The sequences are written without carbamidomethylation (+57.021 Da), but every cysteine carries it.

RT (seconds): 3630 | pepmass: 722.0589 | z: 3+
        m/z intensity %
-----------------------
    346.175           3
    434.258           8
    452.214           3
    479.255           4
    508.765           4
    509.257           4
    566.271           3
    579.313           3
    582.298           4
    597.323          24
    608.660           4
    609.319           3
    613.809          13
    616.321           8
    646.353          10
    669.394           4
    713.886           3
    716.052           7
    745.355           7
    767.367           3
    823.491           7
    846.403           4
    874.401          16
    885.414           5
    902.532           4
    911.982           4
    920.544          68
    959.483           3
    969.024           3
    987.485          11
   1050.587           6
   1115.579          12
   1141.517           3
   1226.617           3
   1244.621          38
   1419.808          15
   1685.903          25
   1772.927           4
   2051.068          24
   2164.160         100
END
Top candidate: IDLHHEELKEPLIYSLSK
Probability correct: 0.99
Alternative assignments: n/a
Modifications: none
Precursor mass error: -1.2 ppm
Share of listed intensity explained: 85%
Cleavages seen: 12 of 17
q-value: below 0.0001
Protein match: Kininogen-2 (LOC113039787, A0A6P6J0U7)
Residues the ladder does not order: D2-L3, S15-K18
What each peak is: parent (2164.160); y8 (920.544); b10 (1244.621); y14 (1685.903); y17 (2051.068); y5 (597.323); b7 (874.401); y12 (1419.808); b10-H2O++ (613.809); b9 (1115.579); b8 (987.485); b5 (616.321); y4 (434.258); y7 (823.491); parent-H2O+++ (716.052); b6 (745.355); y8-H2O (902.532); y15++ (911.982); a7 (846.403); b4 (479.255); b10-H2O (1226.617); y5-H2O (579.313)

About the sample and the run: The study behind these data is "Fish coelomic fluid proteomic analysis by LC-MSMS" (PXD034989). Digestion: trypsin. Spectrometer: timsTOF Pro.